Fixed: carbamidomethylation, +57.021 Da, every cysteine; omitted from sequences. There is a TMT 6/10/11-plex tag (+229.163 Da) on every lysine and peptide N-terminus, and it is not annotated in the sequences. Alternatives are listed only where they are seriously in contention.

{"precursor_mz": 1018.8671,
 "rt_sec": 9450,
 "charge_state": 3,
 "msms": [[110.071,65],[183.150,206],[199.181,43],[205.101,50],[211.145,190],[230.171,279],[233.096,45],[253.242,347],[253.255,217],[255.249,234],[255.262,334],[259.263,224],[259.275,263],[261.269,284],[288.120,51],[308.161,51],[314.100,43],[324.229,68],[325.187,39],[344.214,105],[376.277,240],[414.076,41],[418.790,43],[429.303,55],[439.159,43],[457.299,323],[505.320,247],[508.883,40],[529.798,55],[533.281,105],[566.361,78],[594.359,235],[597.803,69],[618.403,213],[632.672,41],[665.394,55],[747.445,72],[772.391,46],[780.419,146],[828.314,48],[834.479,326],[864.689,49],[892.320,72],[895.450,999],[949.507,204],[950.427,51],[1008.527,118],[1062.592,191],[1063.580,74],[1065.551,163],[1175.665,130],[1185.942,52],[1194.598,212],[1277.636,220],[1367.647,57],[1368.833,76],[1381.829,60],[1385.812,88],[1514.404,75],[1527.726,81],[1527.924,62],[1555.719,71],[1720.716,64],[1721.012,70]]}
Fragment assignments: 376.277 is y1 +K; 505.320 is y2 +E; 618.403 is y3 +I; 747.445 is y4 +E; 834.479 is y5 +S; 949.507 is y6 +D; 1062.592 is y7 +L; 1175.665 is y8 +L; 1385.812 is y10 +PL; 344.214 is b1 +N; 457.299 is b2 +L; 594.359 is b3 +H; 665.394 is b4 +A; 780.419 is b5 +D; 895.450 is b6 +D; 1008.527 is b7 +I; 1065.551 is b8 +G; 533.281 is b8(2+); 1194.598 is b9 +E; 597.803 is b9(2+); 1555.719 is b12 +TME; 1277.636 is b10-H2O; 429.303 is a2; 566.361 is a3; 1527.726 is a12; 183.150 is int. PL-CO; 205.101 is int. TM-CO; 211.145 is int. PL; 233.096 is int. TM; 288.120 is int. GET; 324.229 is int. PLL; 325.187 is int. NPL; 439.159 is int. HADD; 110.071 is Imm-H; 230.171 is cleaved tag
Potential peptides:
  NLHADDIGETMENPLLLDSEIEK | high, 90%
PTMs: only the fixed ones
Elemental formula: C126[13C]8H218N30[15N]2O46S
Precursor mass error: +5.3 ppm
Explained intensity: 65%
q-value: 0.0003
Protein match: Malonyl-CoA decarboxylase (MGAL_10B015072, A0A8B6FVY9)
Location: 342-364
Protein's organism: Mytilus galloprovincialis
Precursor neutral mass: 3053.579 Da

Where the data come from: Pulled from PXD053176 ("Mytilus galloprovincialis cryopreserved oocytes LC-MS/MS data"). The biological source of the sample is Mytilus galloprovincialis. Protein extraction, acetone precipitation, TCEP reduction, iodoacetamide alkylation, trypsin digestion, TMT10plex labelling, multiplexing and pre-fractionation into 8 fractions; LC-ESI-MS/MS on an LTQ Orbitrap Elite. Experimental condition: material: oocytes; multiplexed conditions: seawater control, DMSO 1.5 M, ethylene glycol 1.5 M, each cryoprotectant with flash freezing or monitored slow freezing; fraction: 3. Digest: trypsin. The mass spectrometer used for acquisition was LTQ Orbitrap Elite.